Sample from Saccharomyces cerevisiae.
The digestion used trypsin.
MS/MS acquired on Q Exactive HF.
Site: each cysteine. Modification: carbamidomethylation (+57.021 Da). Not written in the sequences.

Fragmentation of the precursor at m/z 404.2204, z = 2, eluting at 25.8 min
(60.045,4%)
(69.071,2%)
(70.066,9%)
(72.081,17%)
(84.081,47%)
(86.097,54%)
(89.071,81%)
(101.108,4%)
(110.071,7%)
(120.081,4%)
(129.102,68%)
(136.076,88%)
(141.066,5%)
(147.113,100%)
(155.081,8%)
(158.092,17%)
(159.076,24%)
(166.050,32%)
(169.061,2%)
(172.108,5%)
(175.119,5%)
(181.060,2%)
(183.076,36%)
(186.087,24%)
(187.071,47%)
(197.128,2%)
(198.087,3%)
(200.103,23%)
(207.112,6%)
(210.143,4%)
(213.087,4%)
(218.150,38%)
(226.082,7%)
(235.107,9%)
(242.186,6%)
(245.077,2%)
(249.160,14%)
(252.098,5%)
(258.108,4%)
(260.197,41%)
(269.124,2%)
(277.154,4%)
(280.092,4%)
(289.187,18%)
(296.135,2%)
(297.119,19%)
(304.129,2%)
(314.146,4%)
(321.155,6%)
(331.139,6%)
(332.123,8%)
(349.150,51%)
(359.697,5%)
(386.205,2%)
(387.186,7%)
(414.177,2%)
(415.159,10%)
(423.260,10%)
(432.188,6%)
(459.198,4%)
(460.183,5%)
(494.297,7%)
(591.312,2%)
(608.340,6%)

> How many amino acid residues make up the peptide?
A total of 7 residues.

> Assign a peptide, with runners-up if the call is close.
AQNAYLK, 0.98

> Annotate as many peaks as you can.
| m/z | ion |
|---|---|
| 147.113 | y1 |
| 260.197 | y2 |
| 423.260 | y3 |
| 494.297 | y4 |
| 608.340 | y5 |
| 200.103 | b2 |
| 314.146 | b3 |
| 129.102 | y1-H2O |
| 242.186 | y2-H2O |
| 591.312 | y5-NH3 |
| 183.076 | b2-NH3 |
| 296.135 | b3-H2O |
| 297.119 | b3-NH3 |
| 172.108 | a2 |
| 349.150 | NAY internal |
| 84.081 | imm K-NH3 |
| 86.097 | imm L/I |
| 101.108 | imm K |
| 136.076 | imm Y |

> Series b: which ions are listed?
b2 and b3.

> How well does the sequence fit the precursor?
The error is -3.0 ppm relative to the theoretical m/z of 404.2216.

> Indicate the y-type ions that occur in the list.
y1, y2, y3, y4 and y5.

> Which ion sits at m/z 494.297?
What appears at m/z 494.297 is y4, namely the last 4 residues (AYLK), charge 1+.